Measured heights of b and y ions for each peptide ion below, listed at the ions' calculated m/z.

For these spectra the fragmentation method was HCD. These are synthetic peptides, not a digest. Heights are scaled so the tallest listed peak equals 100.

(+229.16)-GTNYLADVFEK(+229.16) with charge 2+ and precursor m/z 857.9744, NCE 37
287.192 <15.0> [b1]
376.276 <57.0> [y1]
388.239 <15.0> [b2]
502.282 <40.0> [b3]
505.318 <28.0> [y2]
652.387 <40.0> [y3]
664.358 <3.0> [y9 2+]
665.346 <54.0> [b4]
751.455 <58.0> [y4]
778.430 <42.0> [b5]
866.482 <27.0> [y5]
937.519 <33.0> [y6]
964.494 <100.0> [b7]
1050.603 <17.0> [y7]
1063.562 <25.0> [b8]
1210.631 <11.0> [b9]
1213.667 <8.0> [y8]
1327.710 <5.0> [y9]
1339.673 <12.0> [b10]
1428.757 <3.0> [y10]

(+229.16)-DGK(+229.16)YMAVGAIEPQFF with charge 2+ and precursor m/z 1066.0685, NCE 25
313.155 <3.0> [y2]
345.197 <11.0> [b1]
538.266 <70.0> [y4]
612.347 <5.0> [b7 2+]
667.309 <10.0> [y5]
676.376 <13.0> [b9 2+]
732.918 <26.0> [b10 2+]
797.439 <100.0> [b11 2+]
845.966 <11.0> [b12 2+]
908.451 <4.0> [y8]
909.995 <57.0> [b13 2+]
983.529 <50.0> [b14 2+]
1053.580 <4.0> [b5]
1124.617 <5.0> [b6]
1223.686 <14.0> [b7]
1351.744 <8.0> [b9]
1464.828 <16.0> [b10]
1593.871 <46.0> [b11]

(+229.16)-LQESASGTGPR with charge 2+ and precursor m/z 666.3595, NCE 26
175.119 <12.0> [y1]
272.172 <8.0> [y2]
343.254 <83.0> [b1]
471.313 <36.0> [b2]
487.262 <13.0> [y5]
574.294 <12.0> [y6]
600.355 <61.0> [b3]
645.331 <41.0> [y7]
687.387 <14.0> [b4]
732.363 <76.0> [y8]
758.425 <25.0> [b5]
845.457 <23.0> [b6]
861.406 <41.0> [y9]
902.478 <16.0> [b7]
989.465 <100.0> [y10]
1003.526 <38.0> [b8]
1060.547 <38.0> [b9]
1157.600 <14.0> [b10]

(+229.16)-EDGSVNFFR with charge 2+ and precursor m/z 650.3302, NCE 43
175.119 <100.0> [y1]
322.187 <16.0> [y2]
359.213 <16.0> [b1]
469.256 <10.0> [y3]
474.240 <29.0> [b2]
531.261 <15.0> [b3]
583.299 <6.0> [y4]
618.293 <58.0> [b4]
682.367 <4.0> [y5]
717.362 <29.0> [b5]
769.399 <3.0> [y6]
826.421 <45.0> [y7]
831.405 <50.0> [b6]
941.448 <8.0> [y8]
978.473 <7.0> [b7]

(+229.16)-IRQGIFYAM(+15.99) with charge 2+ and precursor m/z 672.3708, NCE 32
166.053 <34.5> [y1]
237.090 <25.0> [y2]
342.721 <3.6> [b4 2+]
343.254 <7.1> [b1]
399.263 <9.5> [b5 2+]
400.154 <7.1> [y3]
472.798 <54.8> [b6 2+]
499.355 <3.6> [b2]
547.222 <2.4> [y4]
554.329 <100.0> [b7 2+]
589.848 <95.2> [b8 2+]
684.435 <3.6> [b4]
797.519 <17.9> [b5]
944.588 <36.9> [b6]
1001.487 <3.6> [y8]
1107.651 <23.8> [b7]
1178.688 <13.1> [b8]

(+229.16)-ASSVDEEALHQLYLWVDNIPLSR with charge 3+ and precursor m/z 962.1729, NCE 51
175.119 <30.0> [y1]
262.151 <6.0> [y2]
301.207 <31.0> [b1]
375.235 <2.0> [y3]
388.239 <24.0> [b2]
457.259 <10.0> [y8 2+]
472.288 <27.0> [y4]
475.271 <42.0> [b3]
574.340 <29.0> [b4]
585.372 <6.0> [y5]
634.820 <2.0> [b10 2+]
688.372 <4.0> [y11 2+]
689.367 <100.0> [b5]
698.849 <2.0> [b11 2+]
699.415 <16.0> [y6]
814.442 <2.0> [y7]
818.409 <50.0> [b6]
947.452 <49.0> [b7]
1018.489 <29.0> [b8]
1131.573 <8.0> [b9]

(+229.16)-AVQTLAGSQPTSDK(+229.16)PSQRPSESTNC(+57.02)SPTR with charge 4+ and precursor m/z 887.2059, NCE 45
175.119 <43.0> [y1]
276.167 <2.0> [y2]
301.207 <82.0> [b1]
373.219 <14.0> [y3]
400.276 <76.0> [b2]
460.251 <9.0> [y4]
528.334 <96.0> [b3]
620.282 <7.0> [y5]
629.382 <100.0> [b4]
687.683 <2.0> [y16 3+]
734.325 <6.0> [y6]
742.466 <32.0> [b5]
813.503 <14.0> [b6]
835.373 <4.0> [y7]
852.392 <4.0> [y15 2+]
870.525 <14.0> [b7]
922.405 <12.0> [y8]
957.557 <5.0> [b8]
1031.021 <12.0> [y16 2+]
1051.447 <3.0> [y9]
1138.479 <3.0> [y10]
1235.532 <17.0> [y11]
1283.716 <4.0> [b11]
1312.706 <2.0> [b21 2+]

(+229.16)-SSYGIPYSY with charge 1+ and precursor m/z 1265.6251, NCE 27
317.202 <2.0> [b1]
404.234 <3.0> [b2]
529.229 <7.0> [y4]
567.298 <7.0> [b3]
624.319 <29.0> [b4]
737.403 <100.0> [b5]
834.456 <3.0> [b6]
997.519 <10.0> [b7]
1084.551 <7.0> [b8]